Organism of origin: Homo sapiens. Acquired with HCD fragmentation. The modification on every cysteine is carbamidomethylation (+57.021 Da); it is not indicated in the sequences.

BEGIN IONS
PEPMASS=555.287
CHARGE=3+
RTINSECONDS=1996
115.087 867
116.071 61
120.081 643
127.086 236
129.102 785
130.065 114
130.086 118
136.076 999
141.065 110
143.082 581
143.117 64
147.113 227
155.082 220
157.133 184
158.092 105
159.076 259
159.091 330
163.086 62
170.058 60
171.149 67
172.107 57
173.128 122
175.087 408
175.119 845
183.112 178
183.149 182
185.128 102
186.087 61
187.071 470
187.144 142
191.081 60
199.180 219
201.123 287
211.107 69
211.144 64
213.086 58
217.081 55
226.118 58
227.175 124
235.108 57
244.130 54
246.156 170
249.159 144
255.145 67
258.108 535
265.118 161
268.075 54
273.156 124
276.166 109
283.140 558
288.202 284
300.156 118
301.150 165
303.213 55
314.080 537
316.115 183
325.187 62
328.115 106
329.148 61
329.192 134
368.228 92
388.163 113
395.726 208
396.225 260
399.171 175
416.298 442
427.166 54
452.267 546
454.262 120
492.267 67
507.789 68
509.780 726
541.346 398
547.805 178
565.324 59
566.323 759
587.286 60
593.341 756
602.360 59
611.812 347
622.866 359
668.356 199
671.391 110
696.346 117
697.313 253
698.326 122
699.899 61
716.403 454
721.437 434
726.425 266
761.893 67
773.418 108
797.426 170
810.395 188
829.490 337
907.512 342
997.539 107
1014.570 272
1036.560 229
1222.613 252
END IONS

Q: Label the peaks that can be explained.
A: [(175.12, "y1"), (593.34, "y5"), (721.44, "y6"), (907.51, "y7"), (454.26, "y7++"), (1036.56, "y8"), (1222.61, "y10"), (611.81, "y10++"), (668.36, "y11++"), (143.08, "b2"), (258.11, "b3"), (329.15, "b4"), (158.09, "y1-NH3"), (509.78, "y8-H2O++"), (115.09, "a2"), (301.15, "a4"), (300.16, "internal DAL"), (316.12, "internal GEE"), (136.08, "imm Y"), (159.09, "imm W")]

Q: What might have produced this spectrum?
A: AADALGEEWKGYVVR, 0.99

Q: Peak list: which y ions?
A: y1, y5, y6, y7, y8, y10 and y11.

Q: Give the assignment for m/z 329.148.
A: Assignment for m/z 329.148: b4, i.e. the first 4 residues (AADA), charge 1+.

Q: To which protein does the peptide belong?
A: Small ribosomal subunit protein eS6 (RPS6, P62753), residues 37 to 51.